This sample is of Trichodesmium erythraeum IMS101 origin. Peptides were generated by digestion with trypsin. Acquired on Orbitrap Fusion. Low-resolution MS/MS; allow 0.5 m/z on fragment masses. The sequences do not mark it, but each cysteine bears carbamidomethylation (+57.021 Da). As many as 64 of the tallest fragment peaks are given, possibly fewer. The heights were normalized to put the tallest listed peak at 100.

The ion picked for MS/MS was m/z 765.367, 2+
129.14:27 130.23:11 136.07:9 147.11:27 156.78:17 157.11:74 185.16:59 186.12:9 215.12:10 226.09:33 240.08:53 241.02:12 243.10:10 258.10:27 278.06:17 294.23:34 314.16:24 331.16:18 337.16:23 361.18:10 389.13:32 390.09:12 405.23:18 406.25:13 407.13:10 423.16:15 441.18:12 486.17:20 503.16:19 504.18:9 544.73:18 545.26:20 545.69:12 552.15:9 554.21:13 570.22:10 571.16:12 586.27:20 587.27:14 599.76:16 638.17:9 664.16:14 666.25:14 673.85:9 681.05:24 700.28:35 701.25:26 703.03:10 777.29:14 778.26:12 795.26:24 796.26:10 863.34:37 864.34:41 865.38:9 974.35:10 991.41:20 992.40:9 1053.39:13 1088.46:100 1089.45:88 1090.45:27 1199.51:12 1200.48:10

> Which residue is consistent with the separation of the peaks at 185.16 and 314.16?
With a residue mass of 129.04, glutamate (E) matches the gap of 129.00.

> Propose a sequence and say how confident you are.
ALEQPQYNYEFK, 99%

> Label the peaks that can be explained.
- y1-H2O, 129.14
- imm(Y), 136.07
- y1, 147.11
- a2, 157.11
- b2, 185.16
- y2, 294.23
- b3, 314.16
- y3-H2O, 405.23
- y3, 423.16
- y8++, 544.73
- y4, 586.27
- y5, 700.28
- y6, 863.34
- y7, 991.41
- y7 M+1, 992.40
- y8, 1088.46
- y8 M+1, 1089.45
- y9-NH3, 1199.51
- y9-NH3 M+1, 1200.48